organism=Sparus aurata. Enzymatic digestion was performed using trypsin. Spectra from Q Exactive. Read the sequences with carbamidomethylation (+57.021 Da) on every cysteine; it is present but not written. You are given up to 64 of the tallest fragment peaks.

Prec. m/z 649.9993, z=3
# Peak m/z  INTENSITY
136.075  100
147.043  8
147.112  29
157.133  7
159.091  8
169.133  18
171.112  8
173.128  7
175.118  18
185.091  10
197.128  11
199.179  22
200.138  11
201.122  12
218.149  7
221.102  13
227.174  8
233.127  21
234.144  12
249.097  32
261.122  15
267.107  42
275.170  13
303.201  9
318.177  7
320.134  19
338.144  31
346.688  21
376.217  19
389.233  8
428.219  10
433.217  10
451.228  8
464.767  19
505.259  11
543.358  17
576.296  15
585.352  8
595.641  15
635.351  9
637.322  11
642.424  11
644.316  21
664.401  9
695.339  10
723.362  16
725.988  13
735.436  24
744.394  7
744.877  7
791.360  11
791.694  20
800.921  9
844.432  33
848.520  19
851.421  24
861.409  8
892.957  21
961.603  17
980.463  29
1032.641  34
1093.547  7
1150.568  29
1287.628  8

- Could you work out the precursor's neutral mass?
  From (m/z − 1.00728) × 3 we get 1946.976 Da.

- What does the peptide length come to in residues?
  Peptide length = 19 residues.

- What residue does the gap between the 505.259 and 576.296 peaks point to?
  The separation is 71.037, consistent with alanine (A) at residue mass 71.037.

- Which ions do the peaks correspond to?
  147.112 y1, 218.149 y2, 275.170 y3, 376.217 y4, 505.259 y5, 576.296 y6, 723.362 y7, 851.421 y9, 980.463 y10, 1093.547 y11, 1150.568 y12, 1287.628 y13, 644.316 y13++, 800.921 y16++, 844.432 y17++, 892.957 y18++, 595.641 y18+++, 261.122 b2, 428.219 b8++, 200.138 y2-H2O, 201.122 y2-NH3, 233.127 a2, 171.112 int GI, 185.091 int PS, 635.351 int PSLSLH, 136.075 Y immonium

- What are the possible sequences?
  YPSLSLHGIEGAFAETGAK [confident]